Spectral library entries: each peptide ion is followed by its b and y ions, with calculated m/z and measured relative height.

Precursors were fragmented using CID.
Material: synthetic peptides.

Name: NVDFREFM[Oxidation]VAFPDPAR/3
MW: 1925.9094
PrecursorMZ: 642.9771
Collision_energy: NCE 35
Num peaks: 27
214.12 2 b2
278.15 6 y5 2+
343.21 10 y3
351.68 10 y6 2+
458.24 3 y4
510.25 2 y9 2+
528.23 9 b8 2+
555.29 75 y5
577.77 23 b9 2+
583.79 1 y10 2+
613.29 85 b10 2+
632.32 3 b5
686.82 100 b11 2+
702.36 49 y6
726.36 3 y12 2+
735.35 4 b12 2+
773.39 10 y7
792.86 2 b13 2+
799.89 4 y13 2+
841.39 53 b14 2+
857.41 57 y14 2+
872.46 3 y8
906.94 1 y15 2+
908.43 1 b7
1055.46 1 b8
1225.57 7 b10
1372.64 4 b11

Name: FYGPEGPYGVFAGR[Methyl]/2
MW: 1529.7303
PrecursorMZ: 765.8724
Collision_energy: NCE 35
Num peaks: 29
246.16 1 y2
311.14 2 b2
317.19 3 y3
368.16 3 b3
440.74 2 y8 2+
464.26 13 y4
465.21 2 b4
469.25 2 y9 2+
533.77 1 y10 2+
563.33 3 y5
582.30 33 y11 2+
594.26 9 b5
610.81 100 y12 2+
620.35 10 y6
651.28 13 b6
692.34 5 y13 2+
748.33 12 b7
783.41 2 y7
880.47 28 y8
911.39 6 b8
937.49 32 y9
968.41 1 b9
1066.53 3 y10
1067.48 7 b10
1163.58 7 y11
1214.55 2 b11
1220.61 10 y12
1285.59 2 b12
1383.67 3 y13

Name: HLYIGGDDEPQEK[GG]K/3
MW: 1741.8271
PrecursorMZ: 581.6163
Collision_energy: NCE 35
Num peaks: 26
251.15 7 b2
372.21 100 y5 2+
389.25 18 y2
414.21 5 b3
436.20 1 b8 2+
436.73 3 y6 2+
494.24 7 y7 2+
500.72 7 b9 2+
518.29 11 y3
527.30 19 b4
549.25 1 b10 2+
551.75 3 y8 2+
608.78 5 y10 2+
613.28 3 b11 2+
641.34 6 b6
646.35 8 y4
665.32 3 y11 2+
677.80 4 b12 2+
743.40 59 y5
746.85 23 y12 2+
756.37 19 b7
798.87 5 b13 2+
803.39 4 y13 2+
871.39 24 b8
872.45 11 y6
1000.44 43 b9

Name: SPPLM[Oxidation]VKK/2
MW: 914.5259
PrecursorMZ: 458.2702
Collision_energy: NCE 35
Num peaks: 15
147.11 4 y1
185.09 19 b2
275.21 2 y2
282.14 2 b3
366.23 40 y6 2+
374.28 3 y3
385.22 2 b7 2+
395.23 5 b4
414.75 31 y7 2+
521.31 3 y4
542.26 3 b5
634.40 6 y5
641.33 7 b6
731.45 100 y6
769.43 12 b7